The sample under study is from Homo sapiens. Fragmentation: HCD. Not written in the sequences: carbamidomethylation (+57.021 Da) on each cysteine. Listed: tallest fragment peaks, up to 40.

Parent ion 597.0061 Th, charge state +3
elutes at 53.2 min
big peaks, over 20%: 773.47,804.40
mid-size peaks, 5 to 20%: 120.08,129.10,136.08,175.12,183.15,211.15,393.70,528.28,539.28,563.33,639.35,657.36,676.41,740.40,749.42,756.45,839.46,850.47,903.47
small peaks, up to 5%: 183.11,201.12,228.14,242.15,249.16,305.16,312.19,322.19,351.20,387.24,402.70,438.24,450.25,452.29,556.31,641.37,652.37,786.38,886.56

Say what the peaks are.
[(175.12, "y1"), (322.19, "y2"), (450.25, "y3"), (563.33, "y4"), (676.41, "y5"), (773.47, "y6"), (387.24, "y6(2+)"), (886.56, "y7"), (556.31, "b5"), (657.36, "b6"), (804.40, "b7"), (402.70, "b7(2+)"), (903.47, "b8"), (305.16, "y2-NH3"), (756.45, "y6-NH3"), (539.28, "b5-NH3"), (639.35, "b6-H2O"), (740.40, "b7-CH4SO"), (786.38, "b7-H2O"), (393.70, "b7-H2O(2+)"), (839.46, "b8-CH4SO"), (183.15, "int LP-CO"), (211.15, "int LP"), (242.15, "int QL"), (452.29, "int PIIQ"), (120.08, "Imm-F")]

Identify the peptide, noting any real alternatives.
KQLADTM[+15.9949]VLPIIQFR (very high)

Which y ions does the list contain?
y1, y2, y3, y4, y5, y6 and y7.

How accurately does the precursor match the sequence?
That is an error of -0.2 ppm, since the calculated m/z is 597.0062.